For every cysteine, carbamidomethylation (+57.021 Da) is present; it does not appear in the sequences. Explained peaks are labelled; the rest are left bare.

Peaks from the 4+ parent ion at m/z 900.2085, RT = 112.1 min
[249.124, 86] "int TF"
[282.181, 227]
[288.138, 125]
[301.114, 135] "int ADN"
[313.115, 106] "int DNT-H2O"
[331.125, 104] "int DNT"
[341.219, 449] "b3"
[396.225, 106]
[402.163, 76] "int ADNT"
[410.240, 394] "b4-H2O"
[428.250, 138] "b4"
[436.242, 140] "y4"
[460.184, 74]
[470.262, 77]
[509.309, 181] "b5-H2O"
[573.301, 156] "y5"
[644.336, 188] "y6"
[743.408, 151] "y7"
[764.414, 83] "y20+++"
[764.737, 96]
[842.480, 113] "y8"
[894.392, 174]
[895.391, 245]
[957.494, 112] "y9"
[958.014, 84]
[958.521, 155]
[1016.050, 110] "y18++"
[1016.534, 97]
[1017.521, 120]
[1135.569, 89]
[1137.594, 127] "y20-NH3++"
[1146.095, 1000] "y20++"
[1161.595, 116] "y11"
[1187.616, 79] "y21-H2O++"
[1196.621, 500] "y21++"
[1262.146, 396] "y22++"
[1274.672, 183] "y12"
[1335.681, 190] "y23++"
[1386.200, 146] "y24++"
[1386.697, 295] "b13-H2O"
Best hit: NILSVADNTFMTPYFQRPLDLGFDVVAHSTTK
Est. probability: 99%
Mods: none; Monoisotopic mass: 3596.7974 Da; Precursor error: +2.1 ppm; Intensity explained: 78%; Backbone bonds with an ion: 16 of 31; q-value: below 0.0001; Measured neutral mass: 3596.805 Da

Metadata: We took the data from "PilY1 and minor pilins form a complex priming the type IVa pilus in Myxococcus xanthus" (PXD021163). Material from Myxococcus xanthus DK 1622 was analysed. Cells lysed in 2% SLS at 95 °C, reduced (TCEP), alkylated (iodoacetamide), acetone precipitated, trypsin digested, C18 desalted; nanoLC C18 120 min gradient on Q Exactive Plus, data-dependent MS/MS, label-free quantification (iBAQ). Sample details: strain: DK1622 derivative. Proteolysis was carried out with trypsin.